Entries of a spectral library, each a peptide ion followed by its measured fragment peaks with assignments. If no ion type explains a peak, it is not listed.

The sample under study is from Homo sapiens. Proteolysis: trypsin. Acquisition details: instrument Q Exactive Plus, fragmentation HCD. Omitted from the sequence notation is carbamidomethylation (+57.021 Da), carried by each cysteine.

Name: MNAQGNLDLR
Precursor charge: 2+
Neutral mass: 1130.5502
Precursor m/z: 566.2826
84.045 64 imm Q-NH3
86.097 263 imm L/I
88.040 45 imm D
101.071 113 imm Q
104.053 967 imm M
158.092 92 y1-NH3
175.119 263 y1
186.087 91 int. NA
200.103 89 int. AQ
218.095 60 a2
228.134 54 int. NL
229.064 193 b2-NH3
246.090 721 b2
288.202 865 y2
300.100 70 b3-NH3
314.144 45 int. NAQ
317.127 456 b3
403.228 127 y3
428.159 43 b4-NH3
516.316 69 y4
670.346 40 y6-NH3
687.377 1000 y6
797.422 57 y7-H2O
798.407 200 y7-NH3
815.435 435 y7
886.472 721 y8
983.487 41 y9-NH3
1000.513 196 y9
END
Estimated confidence: 0.99